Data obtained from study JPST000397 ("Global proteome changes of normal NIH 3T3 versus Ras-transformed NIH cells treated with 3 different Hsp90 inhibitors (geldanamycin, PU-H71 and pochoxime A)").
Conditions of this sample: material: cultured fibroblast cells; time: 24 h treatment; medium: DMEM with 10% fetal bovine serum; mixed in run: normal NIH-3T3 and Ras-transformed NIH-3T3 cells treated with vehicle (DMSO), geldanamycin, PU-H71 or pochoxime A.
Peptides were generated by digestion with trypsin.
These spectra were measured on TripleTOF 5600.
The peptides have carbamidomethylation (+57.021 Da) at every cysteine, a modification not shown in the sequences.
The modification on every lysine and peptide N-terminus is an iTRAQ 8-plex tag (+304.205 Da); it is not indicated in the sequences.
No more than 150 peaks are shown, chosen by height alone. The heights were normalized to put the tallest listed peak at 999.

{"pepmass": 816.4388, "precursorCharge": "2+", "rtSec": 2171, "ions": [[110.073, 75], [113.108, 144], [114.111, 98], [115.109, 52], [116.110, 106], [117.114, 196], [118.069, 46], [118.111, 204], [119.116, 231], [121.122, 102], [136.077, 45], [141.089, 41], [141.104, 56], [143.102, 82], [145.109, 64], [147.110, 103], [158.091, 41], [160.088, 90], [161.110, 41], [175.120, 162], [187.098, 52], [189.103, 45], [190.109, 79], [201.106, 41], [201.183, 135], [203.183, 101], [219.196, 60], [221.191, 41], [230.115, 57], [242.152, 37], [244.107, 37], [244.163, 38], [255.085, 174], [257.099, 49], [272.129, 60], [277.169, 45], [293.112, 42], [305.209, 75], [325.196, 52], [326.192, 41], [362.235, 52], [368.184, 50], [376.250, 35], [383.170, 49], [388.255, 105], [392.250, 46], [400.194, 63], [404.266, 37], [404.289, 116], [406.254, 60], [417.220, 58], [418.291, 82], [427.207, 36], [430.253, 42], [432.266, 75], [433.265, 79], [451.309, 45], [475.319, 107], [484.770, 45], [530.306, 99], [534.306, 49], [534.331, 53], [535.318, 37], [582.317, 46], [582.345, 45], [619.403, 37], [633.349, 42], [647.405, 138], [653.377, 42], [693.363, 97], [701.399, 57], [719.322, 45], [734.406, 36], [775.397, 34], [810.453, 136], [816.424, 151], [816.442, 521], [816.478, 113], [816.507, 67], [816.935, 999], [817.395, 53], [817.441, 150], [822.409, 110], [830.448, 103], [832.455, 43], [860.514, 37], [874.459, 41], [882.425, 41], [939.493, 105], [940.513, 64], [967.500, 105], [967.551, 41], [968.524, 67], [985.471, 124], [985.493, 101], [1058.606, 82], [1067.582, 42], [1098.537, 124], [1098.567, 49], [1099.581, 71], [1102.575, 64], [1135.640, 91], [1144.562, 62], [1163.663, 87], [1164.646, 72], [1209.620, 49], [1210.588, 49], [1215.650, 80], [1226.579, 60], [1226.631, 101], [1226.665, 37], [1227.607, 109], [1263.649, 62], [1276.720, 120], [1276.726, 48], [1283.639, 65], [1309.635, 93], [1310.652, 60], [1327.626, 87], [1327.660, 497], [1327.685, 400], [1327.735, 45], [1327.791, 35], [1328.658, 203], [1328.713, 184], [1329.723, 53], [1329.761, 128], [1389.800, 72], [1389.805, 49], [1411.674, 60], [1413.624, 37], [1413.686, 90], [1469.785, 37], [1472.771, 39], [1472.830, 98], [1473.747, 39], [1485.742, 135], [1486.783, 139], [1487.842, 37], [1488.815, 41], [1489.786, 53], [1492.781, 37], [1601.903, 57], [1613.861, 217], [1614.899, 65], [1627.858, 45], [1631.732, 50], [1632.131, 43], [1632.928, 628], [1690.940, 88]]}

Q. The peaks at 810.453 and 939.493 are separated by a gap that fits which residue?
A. That is a gap of 129.040, so it matches glutamate (E) (residue mass 129.043).

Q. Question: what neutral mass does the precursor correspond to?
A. By the relation M = (m/z − 1.00728) × 2, M is 1630.863 Da.

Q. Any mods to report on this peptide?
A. No.

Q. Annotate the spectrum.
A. y1+ 175.120; y3+ 417.220; y4+ 530.306; y5+ 693.363; y6+ 822.409; y7+ 985.471; y8+ 1098.567; y9+ 1226.631; b1+ 406.254; b3+ 647.405; b4+ 810.453; b5+ 939.493; b6+ 1102.575; b7+ 1215.650; y1-NH3+ 158.091; y3-NH3+ 400.194; a3+ 619.403; prec++ 816.442; Y immonium 136.077; tag reporter 113.108; tag reporter 114.111; tag reporter 115.109; tag reporter 116.110; tag reporter 117.114; tag reporter 118.111; tag reporter 119.116; tag reporter 121.122

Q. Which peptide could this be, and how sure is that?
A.
1) TQLYEYLQNR | 0.99

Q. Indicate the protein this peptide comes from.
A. Nucleolar protein 58 (Nop58, Q6DFW4), residues 269 to 278.

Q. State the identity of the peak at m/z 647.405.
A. m/z 647.405, ion b3+, the first 3 residues (TQL), charge 1+.

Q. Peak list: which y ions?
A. y1, y3, y4, y5, y6, y7, y8 and y9.